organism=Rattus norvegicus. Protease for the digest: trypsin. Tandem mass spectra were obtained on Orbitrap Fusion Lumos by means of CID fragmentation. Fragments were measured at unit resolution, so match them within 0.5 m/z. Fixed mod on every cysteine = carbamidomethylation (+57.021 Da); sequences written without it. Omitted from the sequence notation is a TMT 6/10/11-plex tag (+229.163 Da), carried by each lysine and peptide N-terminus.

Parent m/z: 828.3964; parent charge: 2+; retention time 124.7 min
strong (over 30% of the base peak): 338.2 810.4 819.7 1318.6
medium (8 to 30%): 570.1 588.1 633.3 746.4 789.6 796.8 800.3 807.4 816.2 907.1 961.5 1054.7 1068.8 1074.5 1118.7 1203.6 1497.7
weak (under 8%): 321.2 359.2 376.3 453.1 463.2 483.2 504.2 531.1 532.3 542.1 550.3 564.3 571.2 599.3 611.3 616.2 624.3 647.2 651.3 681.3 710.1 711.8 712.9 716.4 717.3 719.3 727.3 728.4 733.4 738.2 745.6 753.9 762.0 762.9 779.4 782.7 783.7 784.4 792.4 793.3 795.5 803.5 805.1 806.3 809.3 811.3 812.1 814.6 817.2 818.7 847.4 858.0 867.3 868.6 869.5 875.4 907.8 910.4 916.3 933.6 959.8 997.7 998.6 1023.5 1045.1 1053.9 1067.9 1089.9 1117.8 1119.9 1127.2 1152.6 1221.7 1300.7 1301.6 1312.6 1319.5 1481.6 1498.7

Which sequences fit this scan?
{"NCEITNLEDYR": "99%"}

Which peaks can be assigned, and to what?
  321.2 y2-NH3
  338.2 y2
  453.1 y3
  504.2 b2
  564.3 y4-H2O
  616.2 b3-NH3
  633.3 b3
  728.4 b4-H2O
  746.4 b4
  792.4 y6-NH3
  819.7 p-H2O(2+)
  847.4 b5
  910.4 y7
  961.5 b6
  1023.5 y8
  1074.5 b7
  1152.6 y9
  1203.6 b8
  1301.6 b9-NH3
  1312.6 y10
  1318.6 b9
  1319.5 b9 M+1
  1481.6 b10

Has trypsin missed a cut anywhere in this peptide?
Zero.

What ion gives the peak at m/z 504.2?
Ion: b2. m/z: 504.2. Corresponds to the first 2 residues (NC), charge 1+.